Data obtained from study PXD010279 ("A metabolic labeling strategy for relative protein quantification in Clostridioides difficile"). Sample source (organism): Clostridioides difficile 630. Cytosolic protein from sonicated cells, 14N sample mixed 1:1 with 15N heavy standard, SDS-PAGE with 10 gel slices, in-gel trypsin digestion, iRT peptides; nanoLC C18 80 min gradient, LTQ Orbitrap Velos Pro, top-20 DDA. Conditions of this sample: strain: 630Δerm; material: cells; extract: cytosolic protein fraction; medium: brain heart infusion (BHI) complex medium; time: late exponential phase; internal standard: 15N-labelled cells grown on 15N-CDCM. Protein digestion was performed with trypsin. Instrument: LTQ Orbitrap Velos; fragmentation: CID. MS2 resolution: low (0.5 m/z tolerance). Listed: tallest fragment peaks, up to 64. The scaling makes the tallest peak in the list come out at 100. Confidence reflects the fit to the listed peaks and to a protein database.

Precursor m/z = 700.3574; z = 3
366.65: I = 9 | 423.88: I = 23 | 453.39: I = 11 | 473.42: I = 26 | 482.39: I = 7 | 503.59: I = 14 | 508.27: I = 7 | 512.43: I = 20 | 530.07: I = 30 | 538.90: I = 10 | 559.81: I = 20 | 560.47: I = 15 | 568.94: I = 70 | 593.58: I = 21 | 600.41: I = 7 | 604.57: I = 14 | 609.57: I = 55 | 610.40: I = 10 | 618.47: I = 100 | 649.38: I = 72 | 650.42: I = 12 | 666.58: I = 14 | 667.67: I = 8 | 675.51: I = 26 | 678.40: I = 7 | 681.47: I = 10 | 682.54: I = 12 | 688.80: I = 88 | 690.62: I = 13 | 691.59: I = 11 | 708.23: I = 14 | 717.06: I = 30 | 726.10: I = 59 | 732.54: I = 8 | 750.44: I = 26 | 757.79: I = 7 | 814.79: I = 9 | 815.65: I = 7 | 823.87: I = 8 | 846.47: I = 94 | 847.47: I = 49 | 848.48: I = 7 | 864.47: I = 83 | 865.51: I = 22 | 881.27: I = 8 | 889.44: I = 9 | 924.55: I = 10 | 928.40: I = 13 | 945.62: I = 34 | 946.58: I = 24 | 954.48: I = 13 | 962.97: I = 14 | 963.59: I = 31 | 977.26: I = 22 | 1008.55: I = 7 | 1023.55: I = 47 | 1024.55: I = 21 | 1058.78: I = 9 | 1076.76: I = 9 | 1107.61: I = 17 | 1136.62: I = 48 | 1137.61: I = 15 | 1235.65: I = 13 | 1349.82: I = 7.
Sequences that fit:
1. KTYDSGNTGVLVNTPVMFR | 99%
Matched intensity: 67%
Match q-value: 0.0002
Species: Clostridioides difficile
Neutral mass: 2098.050 Da
Assignments: y3 453.39, y5 649.38, y6 750.44, y7 864.47, y8 963.59, y8 2+ 482.39, y9 1076.76, y9 2+ 538.90, b4 508.27, b9 924.55, b10 1023.55, b10 2+ 512.43, b11 1136.62, b11 2+ 568.94, b12 1235.65, b12 2+ 618.47, b13 1349.82, b13 2+ 675.51, b14 2+ 726.10, b16 2+ 823.87, b17 2+ 889.44, b18 2+ 962.97, y6-H2O 732.54, y7-H2O 846.47, b11-H2O 2+ 559.81, b12-H2O 2+ 609.57, b13-H2O 2+ 666.58, b14-H2O 2+ 717.06, y5 iso1 650.42, y7-H2O iso1 847.47, y7 iso1 865.51, b10 iso1 1024.55, b11 iso1 1137.61